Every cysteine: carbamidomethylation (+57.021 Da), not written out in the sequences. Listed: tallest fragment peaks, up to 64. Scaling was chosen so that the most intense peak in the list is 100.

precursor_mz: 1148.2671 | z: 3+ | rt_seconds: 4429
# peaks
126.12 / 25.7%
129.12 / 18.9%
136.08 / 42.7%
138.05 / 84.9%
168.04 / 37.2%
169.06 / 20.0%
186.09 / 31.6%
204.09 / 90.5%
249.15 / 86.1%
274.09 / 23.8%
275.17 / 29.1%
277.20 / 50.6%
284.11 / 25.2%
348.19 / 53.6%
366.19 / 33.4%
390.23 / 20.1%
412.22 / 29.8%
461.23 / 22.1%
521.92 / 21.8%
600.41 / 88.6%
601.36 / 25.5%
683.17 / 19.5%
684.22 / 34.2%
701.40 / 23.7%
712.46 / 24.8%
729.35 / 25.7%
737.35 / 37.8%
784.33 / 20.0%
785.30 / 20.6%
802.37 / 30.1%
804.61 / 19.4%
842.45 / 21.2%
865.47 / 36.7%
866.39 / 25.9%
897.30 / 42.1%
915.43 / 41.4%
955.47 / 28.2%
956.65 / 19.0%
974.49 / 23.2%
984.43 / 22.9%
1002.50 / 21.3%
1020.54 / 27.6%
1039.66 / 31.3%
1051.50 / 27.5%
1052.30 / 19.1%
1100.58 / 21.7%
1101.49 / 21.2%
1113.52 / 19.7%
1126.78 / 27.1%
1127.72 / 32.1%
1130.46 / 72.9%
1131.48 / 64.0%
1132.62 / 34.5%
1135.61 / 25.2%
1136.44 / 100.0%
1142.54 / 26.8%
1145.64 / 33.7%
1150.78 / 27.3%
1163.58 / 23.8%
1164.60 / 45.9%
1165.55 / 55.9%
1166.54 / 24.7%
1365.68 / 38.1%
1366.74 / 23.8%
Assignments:
y2	275.17
y3	390.23
y5	600.41
y6	729.35
y7	842.45
y8	955.47
y12	1365.68
b2	277.20
b3	348.19
b4	461.23
b11	1150.78
y1-H2O	129.12
y6-NH3	712.46
a2	249.15
p-H2O+++	1142.54
imm(Y)	136.08
y8 13C	956.65
Likeliest peptide: YIAIASTTVETTDPEKEVEPALELLEPIDQK, probability 90%
Mods: none
Elemental formula: C153H248N34O55
Precursor mass error: +4.1 ppm
Share of listed intensity explained: 28%
Bonds covered: 11 of 30

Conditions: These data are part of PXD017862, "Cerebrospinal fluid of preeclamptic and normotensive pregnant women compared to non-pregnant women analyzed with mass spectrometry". Species sampled: Homo sapiens. CSF (1 mL) taken before anesthetic administration, centrifuged within one hour, stored at -80 °C; label-free LC-MS/MS on an Orbitrap Fusion Lumos. Digestion of the proteins employed trypsin. The instrument was Orbitrap Fusion Lumos, and the fragmentation method was HCD. Fragment masses are of low resolution, good to about 0.5 m/z.